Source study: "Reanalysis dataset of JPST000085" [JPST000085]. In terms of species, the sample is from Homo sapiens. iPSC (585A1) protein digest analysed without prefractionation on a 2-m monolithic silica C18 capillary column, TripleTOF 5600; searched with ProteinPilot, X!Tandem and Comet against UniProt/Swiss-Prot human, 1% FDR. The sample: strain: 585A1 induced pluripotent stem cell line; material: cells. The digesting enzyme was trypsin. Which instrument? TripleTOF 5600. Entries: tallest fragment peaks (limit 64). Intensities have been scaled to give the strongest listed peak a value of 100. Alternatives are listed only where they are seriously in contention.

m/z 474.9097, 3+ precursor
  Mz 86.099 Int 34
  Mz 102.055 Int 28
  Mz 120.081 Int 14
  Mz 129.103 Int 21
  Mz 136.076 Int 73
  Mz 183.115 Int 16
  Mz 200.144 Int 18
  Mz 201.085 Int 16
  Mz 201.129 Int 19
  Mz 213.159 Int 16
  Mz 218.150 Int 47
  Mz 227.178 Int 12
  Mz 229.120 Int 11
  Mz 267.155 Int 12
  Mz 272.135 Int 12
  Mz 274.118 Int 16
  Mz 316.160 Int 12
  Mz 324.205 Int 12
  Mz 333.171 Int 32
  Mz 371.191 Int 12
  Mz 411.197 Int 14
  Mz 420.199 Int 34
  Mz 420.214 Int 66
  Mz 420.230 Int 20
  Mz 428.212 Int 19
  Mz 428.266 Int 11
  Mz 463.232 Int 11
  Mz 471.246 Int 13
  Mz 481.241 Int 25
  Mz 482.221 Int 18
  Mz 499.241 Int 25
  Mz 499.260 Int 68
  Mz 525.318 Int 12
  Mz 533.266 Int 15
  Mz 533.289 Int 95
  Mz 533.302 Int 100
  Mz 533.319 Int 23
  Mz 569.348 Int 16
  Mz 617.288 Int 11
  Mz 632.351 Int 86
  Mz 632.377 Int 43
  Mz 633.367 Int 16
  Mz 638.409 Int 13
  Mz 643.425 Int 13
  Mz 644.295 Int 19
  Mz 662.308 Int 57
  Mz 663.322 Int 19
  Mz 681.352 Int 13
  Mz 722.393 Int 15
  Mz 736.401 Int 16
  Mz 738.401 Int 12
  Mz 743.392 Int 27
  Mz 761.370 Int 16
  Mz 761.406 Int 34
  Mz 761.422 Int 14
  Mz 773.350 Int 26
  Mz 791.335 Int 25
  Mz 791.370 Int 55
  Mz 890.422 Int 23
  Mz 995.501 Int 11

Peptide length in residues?
13 amino acid residues.

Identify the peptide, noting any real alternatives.
QVAEAYEVLSDAK
Confidence: 99%

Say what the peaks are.
* 86.099 = imm(L/I)
* 102.055 = imm(E)
* 129.103 = y1-H2O
* 136.076 = imm(Y)
* 201.085 = int. AE
* 213.159 = int. VL
* 218.150 = y2
* 267.155 = y5++
* 333.171 = y3
* 371.191 = int. VAEA
* 420.214 = y4
* 428.212 = b4
* 481.241 = b5-H2O
* 482.221 = b5-NH3
* 499.260 = b5
* 533.289 = y5
* 632.351 = y6
* 644.295 = b6-H2O
* 662.308 = b6
* 743.392 = y7-H2O
* 761.406 = y7
* 773.350 = b7-H2O
* 791.370 = b7
* 890.422 = b8
* 995.501 = y9

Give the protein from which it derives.
DnaJ homolog subfamily B member 6 (DNAJB6, O75190), residues 48 to 60 (shared; other genes: 1).

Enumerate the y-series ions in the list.
y2, y3, y4, y5, y6, y7 and y9.

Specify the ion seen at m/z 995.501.
The peak at m/z 995.501 is y9: the last 9 residues (AYEVLSDAK), charge 1+.